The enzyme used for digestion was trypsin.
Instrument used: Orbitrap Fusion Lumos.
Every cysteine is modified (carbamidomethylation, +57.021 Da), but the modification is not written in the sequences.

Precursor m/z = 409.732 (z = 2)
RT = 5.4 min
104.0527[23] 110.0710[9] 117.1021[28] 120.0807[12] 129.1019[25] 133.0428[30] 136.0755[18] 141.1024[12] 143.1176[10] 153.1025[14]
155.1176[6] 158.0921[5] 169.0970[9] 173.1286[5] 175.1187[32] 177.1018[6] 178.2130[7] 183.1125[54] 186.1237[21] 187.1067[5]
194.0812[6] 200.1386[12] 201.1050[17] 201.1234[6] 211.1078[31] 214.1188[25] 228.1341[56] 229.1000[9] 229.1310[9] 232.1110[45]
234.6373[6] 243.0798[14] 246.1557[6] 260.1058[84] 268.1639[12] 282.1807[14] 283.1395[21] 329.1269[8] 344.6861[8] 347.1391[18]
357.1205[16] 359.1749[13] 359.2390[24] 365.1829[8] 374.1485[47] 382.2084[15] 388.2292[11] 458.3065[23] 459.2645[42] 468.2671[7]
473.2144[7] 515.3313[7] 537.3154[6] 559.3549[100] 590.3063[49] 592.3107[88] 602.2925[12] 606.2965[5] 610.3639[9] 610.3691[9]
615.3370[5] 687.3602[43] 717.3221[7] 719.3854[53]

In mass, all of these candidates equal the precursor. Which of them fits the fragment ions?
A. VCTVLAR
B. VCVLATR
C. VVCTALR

It is A, VCTVLAR.

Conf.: 99%
Identified fragments: 133.04 is imm(C(cam)) | 158.09 is y1-NH3+ | 175.12 is y1+ | 229.13 is y2-NH3+ | 232.11 is a2+ | 246.16 is y2+ | 260.11 is b2+ | 359.24 is y3+ | 458.31 is y4+ | 559.35 is y5+ | 719.39 is y6+